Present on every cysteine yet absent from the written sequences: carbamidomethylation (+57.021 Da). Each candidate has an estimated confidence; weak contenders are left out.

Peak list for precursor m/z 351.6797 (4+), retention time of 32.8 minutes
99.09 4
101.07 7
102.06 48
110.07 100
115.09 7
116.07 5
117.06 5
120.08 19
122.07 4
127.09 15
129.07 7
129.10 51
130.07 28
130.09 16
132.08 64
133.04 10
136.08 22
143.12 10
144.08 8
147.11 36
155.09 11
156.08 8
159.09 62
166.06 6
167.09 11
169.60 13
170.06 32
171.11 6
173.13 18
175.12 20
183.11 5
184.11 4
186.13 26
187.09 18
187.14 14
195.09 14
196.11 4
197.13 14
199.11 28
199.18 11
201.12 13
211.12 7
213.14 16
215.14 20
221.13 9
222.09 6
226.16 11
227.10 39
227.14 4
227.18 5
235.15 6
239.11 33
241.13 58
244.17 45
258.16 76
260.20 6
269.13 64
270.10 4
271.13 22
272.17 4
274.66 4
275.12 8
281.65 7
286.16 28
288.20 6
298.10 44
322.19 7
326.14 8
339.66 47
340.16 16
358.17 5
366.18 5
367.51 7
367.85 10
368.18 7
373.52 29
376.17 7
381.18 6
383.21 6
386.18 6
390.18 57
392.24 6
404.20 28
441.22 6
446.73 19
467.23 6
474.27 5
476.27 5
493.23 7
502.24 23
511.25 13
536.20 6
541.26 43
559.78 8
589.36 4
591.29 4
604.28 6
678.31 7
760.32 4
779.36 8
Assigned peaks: 147.11: y1 +K, 244.17: y2 +P, 404.20: y3 +C, 541.26: y4 +H, 271.13: y4++, 678.31: y5 +H, 339.66: y5++, 779.36: y6 +T, 390.18: y6++, 446.73: y7++ +I, 511.25: y8++ +E, 559.78: y9++ +P, 373.52: y9+++, 286.16: b2 +WV, 383.21: b3 +P, 129.10: y1-H2O, 130.09: y1-NH3, 226.16: y2-H2O, 227.14: y2-NH3, 386.18: y3-H2O, 381.18: y6-H2O++, 502.24: y8-H2O++, 258.16: a2, 376.17: internal THH, 536.20: internal THHC, 102.06: immonium E, 110.07: immonium H, 133.04: immonium C(cam), 159.09: immonium W
Best hit: WVPEITHHCPK [secure]
Mass error: +5.8 ppm
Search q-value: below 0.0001
From protein: Cell division control protein 42 homolog (Cdc42, P60766)
Species: Mus musculus
Order taken from the database: W1-V2

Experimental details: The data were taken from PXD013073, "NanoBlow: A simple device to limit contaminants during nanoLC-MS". The sample originates from Mus musculus. Experimental condition: material: brain tryptic digest; dose: 100 ng peptide injected. The protein sample was treated with trypsin for digestion. The peptide ions were fragmented by HCD; the mass spectrometer was Q Exactive.